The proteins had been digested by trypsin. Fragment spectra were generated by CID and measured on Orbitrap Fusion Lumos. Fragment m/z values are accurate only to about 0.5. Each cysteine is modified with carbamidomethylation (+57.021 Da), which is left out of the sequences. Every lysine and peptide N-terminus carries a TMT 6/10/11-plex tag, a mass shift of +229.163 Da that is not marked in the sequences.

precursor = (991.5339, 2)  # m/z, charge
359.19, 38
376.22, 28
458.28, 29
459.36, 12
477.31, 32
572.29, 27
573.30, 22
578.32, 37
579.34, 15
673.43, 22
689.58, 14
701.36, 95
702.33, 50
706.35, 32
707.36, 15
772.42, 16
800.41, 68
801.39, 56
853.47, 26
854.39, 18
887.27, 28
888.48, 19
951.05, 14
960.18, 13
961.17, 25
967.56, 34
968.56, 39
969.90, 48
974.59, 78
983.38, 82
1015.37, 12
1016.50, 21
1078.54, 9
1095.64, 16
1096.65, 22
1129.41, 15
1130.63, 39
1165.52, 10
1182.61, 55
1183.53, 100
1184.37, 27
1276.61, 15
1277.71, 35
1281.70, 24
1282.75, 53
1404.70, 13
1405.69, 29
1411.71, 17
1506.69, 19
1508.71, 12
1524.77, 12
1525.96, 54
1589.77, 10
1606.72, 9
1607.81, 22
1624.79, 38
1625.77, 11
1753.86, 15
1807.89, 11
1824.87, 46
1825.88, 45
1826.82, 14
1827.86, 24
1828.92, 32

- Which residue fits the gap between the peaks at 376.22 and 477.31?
  A difference of 101.09 is observed; it matches threonine (T), residue mass 101.05.

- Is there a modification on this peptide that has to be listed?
  No, nothing to report.

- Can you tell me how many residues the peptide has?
  Residues: 13.

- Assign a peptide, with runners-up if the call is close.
  EVNEVSQNFQTTK
Estimated confidence: very strong

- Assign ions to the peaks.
  m/z 359.19: b1
m/z 376.22: y1
m/z 458.28: b2
m/z 459.36: b2 isotope
m/z 477.31: y2
m/z 572.29: b3
m/z 578.32: y3
m/z 579.34: y3 isotope
m/z 673.43: a4
m/z 701.36: b4
m/z 702.33: b4 isotope
m/z 706.35: y4
m/z 707.36: y4 isotope
m/z 772.42: a5
m/z 800.41: b5
m/z 853.47: y5
m/z 854.39: y5 isotope
m/z 967.56: y6
m/z 1015.37: b7
m/z 1078.54: y7-NH3
m/z 1095.64: y7
m/z 1129.41: b8
m/z 1165.52: y8-NH3
m/z 1182.61: y8
m/z 1276.61: b9
m/z 1281.70: y9
m/z 1404.70: b10
m/z 1506.69: y11-H2O
m/z 1524.77: y11
m/z 1589.77: b12-NH3
m/z 1606.72: b12

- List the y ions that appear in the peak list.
  y1, y2, y3, y4, y5, y6, y7, y8, y9 and y11.

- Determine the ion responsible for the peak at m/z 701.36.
  At m/z 701.36 the ion is b4, which denotes the first 4 residues (EVNE), charge 1+.